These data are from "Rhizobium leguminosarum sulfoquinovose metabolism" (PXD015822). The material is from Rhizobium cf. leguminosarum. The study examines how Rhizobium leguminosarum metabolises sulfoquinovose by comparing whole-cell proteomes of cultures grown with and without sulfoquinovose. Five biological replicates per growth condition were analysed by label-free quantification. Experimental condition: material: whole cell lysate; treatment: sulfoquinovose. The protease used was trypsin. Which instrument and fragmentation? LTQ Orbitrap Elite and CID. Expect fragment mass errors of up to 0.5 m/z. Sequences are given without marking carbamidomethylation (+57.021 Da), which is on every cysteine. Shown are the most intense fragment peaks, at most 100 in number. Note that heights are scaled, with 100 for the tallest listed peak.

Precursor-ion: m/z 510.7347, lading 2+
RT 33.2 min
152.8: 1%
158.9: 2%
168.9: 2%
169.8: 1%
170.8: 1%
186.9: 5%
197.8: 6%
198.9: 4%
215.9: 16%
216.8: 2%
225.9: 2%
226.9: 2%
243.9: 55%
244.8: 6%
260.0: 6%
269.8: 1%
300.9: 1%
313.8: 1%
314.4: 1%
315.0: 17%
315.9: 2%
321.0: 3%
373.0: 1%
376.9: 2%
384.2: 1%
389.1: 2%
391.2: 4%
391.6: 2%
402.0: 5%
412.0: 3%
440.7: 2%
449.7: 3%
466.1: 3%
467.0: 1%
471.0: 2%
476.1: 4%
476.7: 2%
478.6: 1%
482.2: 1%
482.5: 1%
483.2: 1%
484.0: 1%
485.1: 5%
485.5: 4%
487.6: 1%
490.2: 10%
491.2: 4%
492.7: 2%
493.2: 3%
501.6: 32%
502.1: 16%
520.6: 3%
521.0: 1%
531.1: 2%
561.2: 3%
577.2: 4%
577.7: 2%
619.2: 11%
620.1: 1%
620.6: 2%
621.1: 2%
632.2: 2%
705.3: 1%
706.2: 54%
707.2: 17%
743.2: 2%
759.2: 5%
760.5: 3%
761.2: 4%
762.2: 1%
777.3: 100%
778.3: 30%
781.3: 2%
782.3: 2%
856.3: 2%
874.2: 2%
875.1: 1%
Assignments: 158.9 [imm W]; 215.9 [a2]; 225.9 [b2-H2O]; 243.9 [b2]; 260.0 [y2]; 315.0 [b3]; 389.1 [y7 2+]; 402.0 [b4]; 490.2 [y4]; 491.2 [y4 13C]; 501.6 [parent-H2O 2+]; 619.2 [y5]; 620.1 [y5 13C]; 706.2 [y6]; 707.2 [y6 13C]; 743.2 [b7-H2O]; 759.2 [y7-H2O]; 761.2 [b7]; 762.2 [b7 13C]; 777.3 [y7]; 778.3 [y7 13C]
Assignment: GWASEDDLK
Match confidence: very strong
Modified residues: none
Molecular formula: C44H65N11O17
Matched intensity: 73%